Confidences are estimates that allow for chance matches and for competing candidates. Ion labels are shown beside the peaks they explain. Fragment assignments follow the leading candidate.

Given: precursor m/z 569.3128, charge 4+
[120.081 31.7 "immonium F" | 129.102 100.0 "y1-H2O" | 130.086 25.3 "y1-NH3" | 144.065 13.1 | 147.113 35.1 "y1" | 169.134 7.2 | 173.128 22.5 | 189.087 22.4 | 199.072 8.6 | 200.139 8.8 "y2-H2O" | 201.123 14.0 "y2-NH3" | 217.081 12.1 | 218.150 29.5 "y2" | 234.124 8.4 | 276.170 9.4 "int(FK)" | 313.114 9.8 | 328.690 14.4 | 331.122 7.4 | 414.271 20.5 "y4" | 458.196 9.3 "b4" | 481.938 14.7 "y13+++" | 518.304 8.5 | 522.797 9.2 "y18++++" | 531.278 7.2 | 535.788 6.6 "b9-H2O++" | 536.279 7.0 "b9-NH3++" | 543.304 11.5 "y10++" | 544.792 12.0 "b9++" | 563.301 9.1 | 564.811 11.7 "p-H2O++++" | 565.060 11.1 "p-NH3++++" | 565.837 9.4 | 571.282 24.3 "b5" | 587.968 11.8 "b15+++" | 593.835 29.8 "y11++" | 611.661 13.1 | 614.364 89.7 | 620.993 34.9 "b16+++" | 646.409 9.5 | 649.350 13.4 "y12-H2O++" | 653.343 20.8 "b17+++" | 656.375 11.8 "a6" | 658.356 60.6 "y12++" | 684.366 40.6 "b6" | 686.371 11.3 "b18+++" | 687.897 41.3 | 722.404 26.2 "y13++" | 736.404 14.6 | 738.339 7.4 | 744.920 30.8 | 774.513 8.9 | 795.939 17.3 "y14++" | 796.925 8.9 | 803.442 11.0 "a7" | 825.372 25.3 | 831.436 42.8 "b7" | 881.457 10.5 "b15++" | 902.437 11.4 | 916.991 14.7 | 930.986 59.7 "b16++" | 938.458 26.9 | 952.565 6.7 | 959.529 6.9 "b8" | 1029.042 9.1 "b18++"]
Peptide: GEDRIIFKETMDRIGVPVAK (prob. 0.99)
Elemental formula: C100H168N28O30S | Calculated monoisotopic mass: 2273.2202 Da | Error: +0.8 ppm | Intensity explained: 63% | Cleavages seen: 13 of 19 | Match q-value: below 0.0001 | Measured neutral mass: 2273.222 Da

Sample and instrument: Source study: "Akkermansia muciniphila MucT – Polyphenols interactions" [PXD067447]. Origin (species): Akkermansia muciniphila ATCC BAA-835. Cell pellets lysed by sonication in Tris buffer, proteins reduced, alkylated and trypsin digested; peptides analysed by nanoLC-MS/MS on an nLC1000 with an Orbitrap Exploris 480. The sample: strain: MucT (ATCC BAA-835); material: cells; medium: basal medium; treatment: vehicle control; time: 21 h. Enzyme: trypsin. Spectra from Orbitrap Exploris 480, fragmentation method HCD.